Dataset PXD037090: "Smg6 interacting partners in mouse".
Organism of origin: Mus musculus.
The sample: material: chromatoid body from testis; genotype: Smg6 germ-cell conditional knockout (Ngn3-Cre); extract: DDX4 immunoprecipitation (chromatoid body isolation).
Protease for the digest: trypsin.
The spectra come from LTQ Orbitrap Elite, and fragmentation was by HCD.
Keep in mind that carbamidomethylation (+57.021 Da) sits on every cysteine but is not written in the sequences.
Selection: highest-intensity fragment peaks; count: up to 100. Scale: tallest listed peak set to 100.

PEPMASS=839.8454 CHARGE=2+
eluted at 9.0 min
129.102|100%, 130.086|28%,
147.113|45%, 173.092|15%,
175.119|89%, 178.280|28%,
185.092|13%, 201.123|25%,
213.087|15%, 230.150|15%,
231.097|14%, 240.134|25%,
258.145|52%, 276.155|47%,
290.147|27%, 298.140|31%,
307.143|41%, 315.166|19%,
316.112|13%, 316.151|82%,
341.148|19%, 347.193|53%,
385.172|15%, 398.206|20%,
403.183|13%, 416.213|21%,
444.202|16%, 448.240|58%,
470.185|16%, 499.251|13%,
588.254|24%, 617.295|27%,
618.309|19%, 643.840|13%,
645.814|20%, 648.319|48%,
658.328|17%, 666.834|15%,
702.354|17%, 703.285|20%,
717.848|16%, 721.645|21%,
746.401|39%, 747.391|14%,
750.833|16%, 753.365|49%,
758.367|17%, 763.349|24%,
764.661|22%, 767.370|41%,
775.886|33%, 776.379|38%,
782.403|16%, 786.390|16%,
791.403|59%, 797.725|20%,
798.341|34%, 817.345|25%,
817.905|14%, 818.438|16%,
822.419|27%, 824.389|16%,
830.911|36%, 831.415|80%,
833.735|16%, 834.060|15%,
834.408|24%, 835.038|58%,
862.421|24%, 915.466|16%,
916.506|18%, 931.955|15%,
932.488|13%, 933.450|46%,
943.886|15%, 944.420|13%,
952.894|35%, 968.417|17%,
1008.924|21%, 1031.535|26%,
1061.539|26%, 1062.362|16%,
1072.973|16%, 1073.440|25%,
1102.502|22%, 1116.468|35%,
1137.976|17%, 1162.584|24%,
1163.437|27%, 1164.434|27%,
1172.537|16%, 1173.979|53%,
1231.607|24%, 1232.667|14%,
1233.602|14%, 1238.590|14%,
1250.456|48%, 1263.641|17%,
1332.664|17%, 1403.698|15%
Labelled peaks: y1 (147.113); y2 (307.143); y3 (444.202); y5 (588.254); y6 (703.285); y10 (1163.437); y11 (1250.456); b2 (201.123); b3 (316.151); y1-H2O (129.102); y1-NH3 (130.086); b3-H2O (298.140); b10-H2O (1073.440); y10 iso1 (1164.434)
Top candidate: LSDLSTEDDDSGHCK (99%)
Error: -1.5 ppm
Intensity explained: 20%
Bond coverage: 9 of 14
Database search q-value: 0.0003
Measured neutral mass: 1677.676 Da
Stretches of unproven order: L1-S2, T6-D9, S11-G12